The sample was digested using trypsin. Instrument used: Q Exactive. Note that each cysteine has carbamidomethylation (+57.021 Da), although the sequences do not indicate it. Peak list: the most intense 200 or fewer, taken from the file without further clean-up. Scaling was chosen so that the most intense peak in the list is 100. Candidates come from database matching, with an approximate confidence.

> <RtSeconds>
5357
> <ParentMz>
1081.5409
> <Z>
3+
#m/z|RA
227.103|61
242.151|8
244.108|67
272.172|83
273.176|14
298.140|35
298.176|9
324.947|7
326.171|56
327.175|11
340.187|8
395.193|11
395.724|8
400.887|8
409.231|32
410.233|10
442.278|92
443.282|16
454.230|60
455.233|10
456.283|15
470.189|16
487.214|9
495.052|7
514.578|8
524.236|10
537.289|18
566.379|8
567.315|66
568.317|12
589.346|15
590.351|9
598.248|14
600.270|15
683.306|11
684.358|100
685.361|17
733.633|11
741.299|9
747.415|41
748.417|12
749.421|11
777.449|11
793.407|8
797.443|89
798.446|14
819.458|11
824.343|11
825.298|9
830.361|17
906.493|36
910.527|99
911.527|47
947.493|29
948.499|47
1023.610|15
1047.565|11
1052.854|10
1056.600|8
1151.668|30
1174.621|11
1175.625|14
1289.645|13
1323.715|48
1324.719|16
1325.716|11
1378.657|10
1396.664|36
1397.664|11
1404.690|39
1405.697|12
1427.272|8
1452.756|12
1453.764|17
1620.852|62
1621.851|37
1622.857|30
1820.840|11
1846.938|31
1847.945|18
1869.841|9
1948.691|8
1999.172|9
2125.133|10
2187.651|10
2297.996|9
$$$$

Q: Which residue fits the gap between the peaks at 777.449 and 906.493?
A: A difference of 129.044 is observed; it matches glutamate (E), residue mass 129.043.

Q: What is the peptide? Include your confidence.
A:
1) IPDLQPIEMETEPEPAEGDQIIIFQHPR	98%

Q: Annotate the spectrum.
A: 227.103 (int(EP)), 242.151 (int(LQ)), 272.172 (y2), 273.176 (y2 M+1), 298.140 (int(EPA)), 298.176 (a3), 326.171 (b3), 327.175 (b3 M+1), 340.187 (int(PIE)), 395.193 (int(PEPA)), 409.231 (y3), 410.233 (y3 M+1), 454.230 (int(PDLQ)), 455.233 (int(PDLQ) M+1), 470.189 (int(PAEGD)), 524.236 (int(PEPAE)), 537.289 (y4), 567.315 (b5), 568.317 (b5 M+1), 598.248 (int(PAEGDQ)), 600.270 (int(PIEME)), 684.358 (y5), 685.361 (y5 M+1), 777.449 (b7), 797.443 (y6), 798.446 (y6 M+1), 906.493 (b8), 910.527 (y7), 911.527 (y7 M+1), 1023.610 (y8), 1151.668 (y9), 1323.715 (y11), 1324.719 (y11 M+1), 1325.716 (y11 M+2), 1378.657 (b12-H2O), 1396.664 (b12), 1397.664 (b12 M+1), 1452.756 (y12), 1453.764 (y12 M+1), 1620.852 (y14), 1621.851 (y14 M+1), 1622.857 (y14 M+2), 1846.938 (y16), 1847.945 (y16 M+1)
Probably mixed in: GWVDNWNDQVEAGTFPGRI, 2+, precursor 1081.01. Ions: 244.108 (b2), 442.278 (y4), 589.346 (y5), 747.415 (y7), 947.493 (y9), 1174.621 (y11), 1289.645 (y12)